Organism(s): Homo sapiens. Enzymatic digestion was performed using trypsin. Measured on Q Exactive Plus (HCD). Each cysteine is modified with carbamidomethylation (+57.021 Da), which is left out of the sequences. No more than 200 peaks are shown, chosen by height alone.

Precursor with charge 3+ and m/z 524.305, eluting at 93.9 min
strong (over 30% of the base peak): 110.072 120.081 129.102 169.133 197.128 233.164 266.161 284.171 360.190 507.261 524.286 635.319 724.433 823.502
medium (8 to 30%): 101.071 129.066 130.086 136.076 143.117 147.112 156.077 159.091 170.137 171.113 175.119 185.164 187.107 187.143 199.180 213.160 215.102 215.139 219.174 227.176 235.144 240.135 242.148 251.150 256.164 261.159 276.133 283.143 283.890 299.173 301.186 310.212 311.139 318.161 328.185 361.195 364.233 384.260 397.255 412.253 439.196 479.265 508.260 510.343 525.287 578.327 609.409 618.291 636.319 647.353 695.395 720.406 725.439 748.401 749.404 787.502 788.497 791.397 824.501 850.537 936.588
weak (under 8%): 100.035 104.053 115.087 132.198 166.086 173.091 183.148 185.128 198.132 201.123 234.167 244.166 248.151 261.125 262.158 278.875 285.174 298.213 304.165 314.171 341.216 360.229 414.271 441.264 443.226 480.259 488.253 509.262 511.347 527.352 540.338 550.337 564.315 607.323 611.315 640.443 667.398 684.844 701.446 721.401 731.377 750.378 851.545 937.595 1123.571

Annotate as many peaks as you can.
ion	m/z
y1 +K	147.11
y2 +H	284.17
y3 +L	397.26
y4 +L	510.34
y5 +V	609.41
y6 +D	724.43
y7 +V	823.50
y7^2	412.25
y8 +L	936.59
b2 +PV	197.13
b3 +Y	360.19
b4 +F	507.26
b5 +Q	635.32
b6 +L	748.40
y1-H2O	129.10
y1-NH3	130.09
y2-H2O	266.16
b5-NH3	618.29
b6-NH3	731.38
a2	169.13
a4	479.27
a5	607.32
a6	720.41
LV-CO internal	185.16
VD-CO internal	187.11
LL-CO internal	199.18
LV internal	213.16
VD internal	215.10
LL internal	227.18
QL internal	242.15
LH internal	251.15
FQ internal	276.13
YF-CO internal	283.14
YF internal	311.14
VDV internal	314.17
LVD internal	328.19
QLV internal	341.22
LLH internal	364.23
YFQ internal	439.20
Q immonium	101.07
H immonium	110.07
F immonium	120.08
Y immonium	136.08
a2 isotope	170.14
b2 isotope	198.13
y2 isotope	285.17
b3 isotope	361.20
b4 isotope	508.26
b4 2nd isotope	509.26
y4 isotope	511.35
b5 isotope	636.32
y6 isotope	725.44
b6 isotope	749.40
y7 isotope	824.50
y8 isotope	937.60

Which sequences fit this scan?
1. PVYFQLVDVLLHK: 0.99